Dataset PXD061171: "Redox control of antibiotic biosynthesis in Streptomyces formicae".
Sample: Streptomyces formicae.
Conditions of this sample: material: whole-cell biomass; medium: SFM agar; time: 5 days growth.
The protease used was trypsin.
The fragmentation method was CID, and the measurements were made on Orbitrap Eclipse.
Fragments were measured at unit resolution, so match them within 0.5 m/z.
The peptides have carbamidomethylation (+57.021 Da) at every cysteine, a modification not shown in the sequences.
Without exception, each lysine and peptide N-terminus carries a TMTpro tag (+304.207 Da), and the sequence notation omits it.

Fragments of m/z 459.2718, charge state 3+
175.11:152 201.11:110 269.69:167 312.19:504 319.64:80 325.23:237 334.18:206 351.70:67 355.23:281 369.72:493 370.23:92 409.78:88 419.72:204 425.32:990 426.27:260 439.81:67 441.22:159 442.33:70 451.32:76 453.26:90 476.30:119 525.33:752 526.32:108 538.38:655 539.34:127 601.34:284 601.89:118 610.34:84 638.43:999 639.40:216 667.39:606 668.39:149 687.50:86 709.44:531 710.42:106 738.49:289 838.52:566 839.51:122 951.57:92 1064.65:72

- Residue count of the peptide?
  The peptide is 9 residues long.

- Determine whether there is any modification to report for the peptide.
  Nope.

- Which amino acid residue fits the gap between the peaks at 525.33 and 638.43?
  Observed difference: 113.10. Matching residue: leucine or isoleucine (L/I). Residue mass: 113.08.

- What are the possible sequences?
  GYLAELIHR
Probability: 0.99

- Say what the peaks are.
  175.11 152 y1
201.11 110 unknown
269.69 167 y4 2+
312.19 504 y2
319.64 80 b3 2+
325.23 237 y5-H2O 2+
334.18 206 y5 2+ or a1
351.70 67 unknown
355.23 281 b4 2+
369.72 493 y6 2+
370.23 92 unknown
409.78 88 unknown
419.72 204 b5 2+
425.32 990 y3
426.27 260 unknown
439.81 67 unknown
441.22 159 unknown
442.33 70 unknown
451.32 76 unknown
453.26 90 prec-H2O 3+
476.30 119 b6 2+
525.33 752 b2
526.32 108 b2 isotope
538.38 655 y4
539.34 127 y4 isotope
601.34 284 b8 2+
601.89 118 unknown
610.34 84 a3
638.43 999 b3
639.40 216 b3 isotope
667.39 606 y5
668.39 149 y5 isotope
687.50 86 unknown
709.44 531 b4
710.42 106 b4 isotope
738.49 289 y6
838.52 566 b5
839.51 122 b5 isotope
951.57 92 b6
1064.65 72 b7

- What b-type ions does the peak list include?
  b2, b3, b4, b5, b6, b7 and b8.

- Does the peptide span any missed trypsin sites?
  Count: 0.

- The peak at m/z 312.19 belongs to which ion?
  m/z 312.19 is labelled y2, which refers to the last 2 residues (HR), charge 1+.

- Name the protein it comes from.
  Putative cytochrome P450 hydroxylase (KY5_3296c, A0A291QA44), residues 217 to 225.